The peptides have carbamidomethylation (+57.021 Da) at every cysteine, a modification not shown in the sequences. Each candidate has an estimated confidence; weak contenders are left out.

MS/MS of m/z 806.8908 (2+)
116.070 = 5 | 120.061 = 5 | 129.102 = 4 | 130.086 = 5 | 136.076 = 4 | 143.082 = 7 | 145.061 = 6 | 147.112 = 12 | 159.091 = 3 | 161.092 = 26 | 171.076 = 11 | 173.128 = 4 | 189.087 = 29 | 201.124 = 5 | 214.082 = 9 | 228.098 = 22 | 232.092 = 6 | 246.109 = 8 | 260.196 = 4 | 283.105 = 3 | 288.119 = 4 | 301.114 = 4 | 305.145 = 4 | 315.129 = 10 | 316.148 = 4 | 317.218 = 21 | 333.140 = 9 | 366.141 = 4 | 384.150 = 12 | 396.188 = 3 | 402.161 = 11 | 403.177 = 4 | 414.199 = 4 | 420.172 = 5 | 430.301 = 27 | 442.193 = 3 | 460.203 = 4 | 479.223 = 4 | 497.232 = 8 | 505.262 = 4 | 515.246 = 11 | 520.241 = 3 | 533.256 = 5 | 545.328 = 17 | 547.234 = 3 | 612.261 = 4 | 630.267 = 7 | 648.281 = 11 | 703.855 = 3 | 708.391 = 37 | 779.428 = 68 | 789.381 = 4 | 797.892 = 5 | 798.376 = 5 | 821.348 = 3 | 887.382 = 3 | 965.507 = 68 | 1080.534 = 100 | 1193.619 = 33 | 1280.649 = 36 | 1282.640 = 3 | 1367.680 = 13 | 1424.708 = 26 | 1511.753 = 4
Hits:
1) TSGSSLDWAYDLGIK (90%)
Modified residues: none
Monoisotopic mass: 1611.7781 Da
Precursor mass error: -6.8 ppm
Intensity explained: 88%
Backbone bonds with an ion: 13 of 14
Protein: Mast cell carboxypeptidase A (Cpa3, P21961)
Location: 353-367
Taxon: Rattus norvegicus
Measured neutral mass: 1611.767 Da
Residues whose order the peaks leave open: T1-S2
Assignments:
ion	m/z
y9+	1080.534
y8+	965.507
y7+	779.428
y6+	708.391
y11+	1280.649
y10+	1193.619
b2+	189.087
y4+	430.301
y13+	1424.708
a2+	161.092
b3-H2O+	228.098
y3+	317.218
y5+	545.328
y12+	1367.680
y1+	147.112
b5-H2O+	402.161
b6-H2O+	515.246
b7+	648.281
b2-H2O+	171.076
b4-H2O+	315.129
int(SGS-H2O)	214.082
b4+	333.140
b3+	246.109
b7-H2O+	630.267
int(SGS)	232.092
int(SG)	145.061
b5+	420.172
precursor-H2O++	797.892
y1-NH3+	130.086
precursor-NH3++	798.376
int(SL)	201.124
b6+	533.256
y1-H2O+	129.102
int(SLD)	316.148
a4+	305.145
imm(Y)	136.076
int(SL-CO)	173.128
a6+	505.262
y2+	260.196
y13-H2O++	703.855
b9-H2O+	887.382
imm(W)	159.091

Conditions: The sample was sourced from Rattus norvegicus. Peptides were produced with trypsin as the protease. Spectra were acquired by HCD fragmentation; the instrument was Orbitrap Fusion.